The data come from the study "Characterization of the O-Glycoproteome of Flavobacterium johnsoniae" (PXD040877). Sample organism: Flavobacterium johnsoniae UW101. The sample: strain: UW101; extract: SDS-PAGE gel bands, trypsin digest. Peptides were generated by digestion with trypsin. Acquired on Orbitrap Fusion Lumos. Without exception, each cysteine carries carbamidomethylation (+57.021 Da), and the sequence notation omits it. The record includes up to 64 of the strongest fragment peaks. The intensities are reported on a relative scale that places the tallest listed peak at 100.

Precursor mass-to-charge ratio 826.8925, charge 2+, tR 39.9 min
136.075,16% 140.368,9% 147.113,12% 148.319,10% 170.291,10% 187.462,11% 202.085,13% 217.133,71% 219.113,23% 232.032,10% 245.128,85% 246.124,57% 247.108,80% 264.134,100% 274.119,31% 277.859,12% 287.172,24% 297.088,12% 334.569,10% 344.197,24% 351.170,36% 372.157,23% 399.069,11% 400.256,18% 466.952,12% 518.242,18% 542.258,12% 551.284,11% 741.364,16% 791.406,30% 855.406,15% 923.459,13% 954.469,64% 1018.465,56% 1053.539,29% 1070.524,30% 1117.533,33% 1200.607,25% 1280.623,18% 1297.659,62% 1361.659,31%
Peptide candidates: {"QYPFVYNW[+3.9949]SIGM[+15.9949]K": 0.90}
Modified residues: oxidation to kynurenine on W8 and oxidation on M12
Calculated mass: 1651.7705 Da
Precursor error: -0.0 ppm
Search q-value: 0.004
Taxon: Flavobacterium johnsoniae
Precursor neutral mass: 1651.770 Da
Order not shown by the fragments: Q1-Y2, P3-F4, S9-I10, G11-M12
Assignments: 136.075 imm(Y), 147.113 y(1), 264.134 a(2), 274.119 b(2)-H2O, 287.172 y(3)-CH4SO, 344.197 internal-PFV, 351.170 y(3), 372.157 b(3)-NH3, 400.256 y(4)-CH4SO, 518.242 b(4)-H2O, 551.284 y(5), 741.364 y(6), 791.406 y(7)-CH4SO, 855.406 y(7), 954.469 y(8)-CH4SO, 1018.465 y(8), 1053.539 y(9)-CH4SO, 1117.533 y(9), 1200.607 y(10)-CH4SO, 1297.659 y(11)-CH4SO, 1361.659 y(11)